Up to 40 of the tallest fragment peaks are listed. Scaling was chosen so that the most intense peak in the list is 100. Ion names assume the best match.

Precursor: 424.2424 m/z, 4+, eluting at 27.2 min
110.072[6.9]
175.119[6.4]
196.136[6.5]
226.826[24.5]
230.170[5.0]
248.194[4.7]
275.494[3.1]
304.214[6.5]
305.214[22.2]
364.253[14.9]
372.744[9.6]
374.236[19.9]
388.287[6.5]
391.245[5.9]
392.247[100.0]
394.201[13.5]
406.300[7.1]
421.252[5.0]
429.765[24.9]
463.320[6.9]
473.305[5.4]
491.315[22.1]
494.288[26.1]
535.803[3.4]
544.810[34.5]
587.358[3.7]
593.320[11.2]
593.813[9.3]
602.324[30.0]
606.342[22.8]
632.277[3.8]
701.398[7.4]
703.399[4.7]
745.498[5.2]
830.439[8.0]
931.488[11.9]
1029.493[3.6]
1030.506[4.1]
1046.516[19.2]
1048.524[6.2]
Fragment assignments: {"175.12": "y1+", "304.21": "y2++", "372.74": "y3++", "429.77": "y4++", "494.29": "y5++", "544.81": "y6++", "602.32": "y7++", "392.25": "b1+", "491.32": "b2+", "606.34": "b3+", "421.25": "y4-NH3++", "535.80": "y6-H2O++", "593.32": "y7-H2O++", "593.81": "y7-NH3++", "473.31": "b2-H2O+", "364.25": "a1+", "463.32": "a2+", "110.07": "immonium H", "305.21": "cleaved tag"}
Ranking:
1. [TMTpro]-SVDTENHK[TMTpro]R (0.99)
Formula: C59[13C]14H122N18[15N]4O23 | Intensity explained: 68% | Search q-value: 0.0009 | Species: Bdellovibrio bacteriovorus

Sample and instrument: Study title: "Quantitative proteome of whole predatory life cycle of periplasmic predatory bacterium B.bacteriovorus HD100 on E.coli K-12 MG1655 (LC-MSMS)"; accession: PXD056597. organism=Bdellovibrio bacteriovorus HD100. Sample conditions: strain: HD100 and K-12 MG1655; material: cell pellet; genotype: wild type; medium: Ca/HEPES buffer. Digestion of the proteins employed trypsin. The instrument was Orbitrap Fusion Lumos.